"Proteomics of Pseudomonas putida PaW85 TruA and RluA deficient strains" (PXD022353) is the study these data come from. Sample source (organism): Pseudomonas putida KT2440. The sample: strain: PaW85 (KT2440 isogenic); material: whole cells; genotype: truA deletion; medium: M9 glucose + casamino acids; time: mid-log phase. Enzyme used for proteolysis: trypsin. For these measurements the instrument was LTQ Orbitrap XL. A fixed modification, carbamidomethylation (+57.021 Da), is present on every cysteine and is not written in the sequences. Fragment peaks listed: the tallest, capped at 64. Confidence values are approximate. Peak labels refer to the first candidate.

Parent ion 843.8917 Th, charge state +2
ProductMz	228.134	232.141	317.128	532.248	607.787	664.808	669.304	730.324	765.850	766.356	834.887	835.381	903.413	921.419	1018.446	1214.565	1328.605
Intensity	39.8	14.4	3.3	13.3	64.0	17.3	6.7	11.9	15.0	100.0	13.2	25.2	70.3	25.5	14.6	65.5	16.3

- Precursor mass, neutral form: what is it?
  In daltons, 1685.769, from (m/z − 1.00728) × 2.

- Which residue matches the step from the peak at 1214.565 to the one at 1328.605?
  Taking the difference yields 114.040, in agreement with asparagine (N), residue mass 114.043.

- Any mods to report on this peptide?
  Negative.

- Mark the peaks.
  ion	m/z
b3	228.134
y2	232.141
internal-AMN	317.128
y6	532.248
y12 2+	607.787
y13 2+	664.808
y7	669.304
y14 2+	730.324
y15 2+	765.850
y8	766.356
precursor-H2O 2+	834.887
precursor-NH3 2+	835.381
y9	903.413
b9	921.419
y10	1018.446
y12	1214.565
y13	1328.605

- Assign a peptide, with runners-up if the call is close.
  GVAMNPVDHPHGGGEGR, confident

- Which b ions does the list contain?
  b3 and b9.

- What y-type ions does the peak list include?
  y2, y6, y7, y8, y9, y10, y12, y13, y14 and y15.

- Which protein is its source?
  Large ribosomal subunit protein uL2 (rplB, Q88QN2), residues 223 to 239.

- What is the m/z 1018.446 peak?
  m/z 1018.446, ion y10, the last 10 residues (DHPHGGGEGR), charge 1+.